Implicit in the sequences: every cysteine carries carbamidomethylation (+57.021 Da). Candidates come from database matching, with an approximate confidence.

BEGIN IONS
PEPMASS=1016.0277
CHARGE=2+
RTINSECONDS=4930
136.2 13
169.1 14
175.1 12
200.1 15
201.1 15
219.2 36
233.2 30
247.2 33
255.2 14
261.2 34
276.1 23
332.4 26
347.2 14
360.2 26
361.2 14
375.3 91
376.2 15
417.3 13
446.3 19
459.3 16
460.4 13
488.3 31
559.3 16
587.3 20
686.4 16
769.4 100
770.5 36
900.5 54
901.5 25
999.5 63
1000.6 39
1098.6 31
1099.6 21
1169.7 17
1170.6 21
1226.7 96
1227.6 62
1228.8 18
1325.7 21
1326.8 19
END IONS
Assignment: VFQAPYVGAVVMPGGASQPR (prob. 99%)
Molecular formula: C92H143N25O25S; Explained intensity: 70%; Backbone bonds with an ion: 11 of 19; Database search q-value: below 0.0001; Protein match: Aspartate--tRNA(Asp/Asn) ligase (aspS, A0QWN3); Protein's organism: Mycolicibacterium smegmatis; Observed mass: 2030.041 Da
Interpreted peaks: Imm-Y at 136.2, y1 at 175.1, a2 at 219.2, b2 at 247.2, y2-NH3 at 255.2, a3 at 347.2, b3 at 375.3, b3 isotope at 376.2, b4 at 446.3, y8 at 769.4, y8 isotope at 770.5, y9 at 900.5, y9 isotope at 901.5, y10 at 999.5, y10 isotope at 1000.6, y11 at 1098.6, y11 isotope at 1099.6, y12 at 1169.7, y13 at 1226.7, y13 isotope at 1227.6, y14 at 1325.7, y14 isotope at 1326.8

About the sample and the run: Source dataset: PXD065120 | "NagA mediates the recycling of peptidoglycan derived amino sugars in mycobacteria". The biological material was derived from Mycolicibacterium smegmatis. For digestion, trypsin was used. The mass spectrometer was Orbitrap Fusion. MS2 resolution: low (0.5 m/z tolerance).